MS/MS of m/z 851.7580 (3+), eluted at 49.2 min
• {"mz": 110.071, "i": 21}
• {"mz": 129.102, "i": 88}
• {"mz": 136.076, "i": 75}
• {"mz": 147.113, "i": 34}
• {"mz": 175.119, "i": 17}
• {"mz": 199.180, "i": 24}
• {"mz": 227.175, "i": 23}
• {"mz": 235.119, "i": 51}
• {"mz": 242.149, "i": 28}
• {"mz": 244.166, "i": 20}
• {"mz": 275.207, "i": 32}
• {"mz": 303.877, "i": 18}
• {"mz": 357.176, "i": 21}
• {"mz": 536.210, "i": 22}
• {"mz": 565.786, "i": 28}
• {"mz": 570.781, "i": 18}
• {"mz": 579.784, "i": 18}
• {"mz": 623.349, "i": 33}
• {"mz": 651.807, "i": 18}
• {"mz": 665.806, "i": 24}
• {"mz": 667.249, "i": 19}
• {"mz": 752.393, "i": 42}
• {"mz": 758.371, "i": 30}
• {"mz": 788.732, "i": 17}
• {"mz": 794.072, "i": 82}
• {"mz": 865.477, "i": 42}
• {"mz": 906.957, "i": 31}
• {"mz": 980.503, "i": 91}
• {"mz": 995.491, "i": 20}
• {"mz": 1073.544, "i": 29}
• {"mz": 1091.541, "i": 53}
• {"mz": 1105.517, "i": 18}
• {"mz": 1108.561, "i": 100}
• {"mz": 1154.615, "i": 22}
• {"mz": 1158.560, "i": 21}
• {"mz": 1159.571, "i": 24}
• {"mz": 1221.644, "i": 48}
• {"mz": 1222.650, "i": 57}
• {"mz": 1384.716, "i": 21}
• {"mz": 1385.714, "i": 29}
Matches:
  GDPHEMKITSAYLQDIENAYKK with an M+2 precursor, probability 0.99
Mods: none; Matched intensity: 66%; Backbone bonds with an ion: 11 of 21; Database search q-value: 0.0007; Protein match: NADH dehydrogenase [ubiquinone] 1 alpha subcomplex subunit 10, mitochondrial (NDUFA10, O95299); Residues: 222-243; Taxon: Homo sapiens; Measured neutral mass: 2552.252 Da (M+2 peak); Residues the ladder does not order: G1-E5, K7-A11, N18-Y20
Labelled peaks: 110.071 [immonium H]; 129.102 [y1-H2O]; 136.076 [immonium Y]; 147.113 [y1]; 235.119 [int(PH)]; 242.149 [int(LQ)]; 275.207 [y2]; 357.176 [int(LQD)]; 536.210 [b5]; 623.349 [y5]; 665.806 [b12++]; 667.249 [b6]; 752.393 [y6]; 865.477 [y7]; 980.503 [y8]; 1091.541 [y9-NH3]; 1108.561 [y9]; 1221.644 [y10]; 1222.650 [y10 isotope]; 1384.716 [y11]; 1385.714 [y11 isotope]

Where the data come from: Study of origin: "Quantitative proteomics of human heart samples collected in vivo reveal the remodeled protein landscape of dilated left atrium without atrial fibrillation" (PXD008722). Sample species: Homo sapiens. Deep label-free proteomics of cardiac biopsies taken during mitral valve surgery from patients with mitral valve regurgitation and dilated left atrium but no atrial fibrillation, comparing right atrium, left atrium and left ventricle. These runs cover only right atrial biopsies from three individuals, each pre-fractionated into 12 high-pH fractions. Sample details: material: right atrium biopsy; clinical group: mitral valve regurgitation; fraction: 10. Proteins were digested with trypsin. Instrument and fragmentation method: Q Exactive, HCD.